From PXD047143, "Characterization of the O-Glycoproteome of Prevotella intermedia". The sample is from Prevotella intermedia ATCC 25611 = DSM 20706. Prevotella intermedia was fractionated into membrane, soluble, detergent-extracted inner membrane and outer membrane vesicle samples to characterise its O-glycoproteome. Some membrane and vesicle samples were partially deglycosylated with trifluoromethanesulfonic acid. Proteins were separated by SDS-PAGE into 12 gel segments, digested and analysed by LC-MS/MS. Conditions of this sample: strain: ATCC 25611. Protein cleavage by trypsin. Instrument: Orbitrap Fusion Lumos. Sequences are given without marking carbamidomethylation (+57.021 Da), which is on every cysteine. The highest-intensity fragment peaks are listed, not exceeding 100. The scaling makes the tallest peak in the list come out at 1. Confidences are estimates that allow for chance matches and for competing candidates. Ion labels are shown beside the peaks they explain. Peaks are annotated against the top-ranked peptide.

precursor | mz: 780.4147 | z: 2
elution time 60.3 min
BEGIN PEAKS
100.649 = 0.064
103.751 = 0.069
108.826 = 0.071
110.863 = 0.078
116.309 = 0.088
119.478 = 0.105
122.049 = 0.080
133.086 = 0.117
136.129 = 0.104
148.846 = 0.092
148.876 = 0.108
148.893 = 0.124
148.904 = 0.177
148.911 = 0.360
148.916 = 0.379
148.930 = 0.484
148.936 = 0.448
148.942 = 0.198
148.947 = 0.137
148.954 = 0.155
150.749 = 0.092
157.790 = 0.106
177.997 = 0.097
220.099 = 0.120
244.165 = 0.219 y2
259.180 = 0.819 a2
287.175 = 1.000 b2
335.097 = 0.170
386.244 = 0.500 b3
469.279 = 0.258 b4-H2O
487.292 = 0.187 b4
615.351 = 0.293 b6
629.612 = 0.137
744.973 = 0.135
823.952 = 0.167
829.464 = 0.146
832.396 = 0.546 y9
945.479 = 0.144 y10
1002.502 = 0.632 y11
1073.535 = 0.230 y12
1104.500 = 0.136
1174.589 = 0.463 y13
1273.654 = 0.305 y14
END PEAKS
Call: [Delta:H(2)C(2)]-LFVTAGLGGMSGAQPK
How sure: long shot
Neutral mass: 1558.815 Da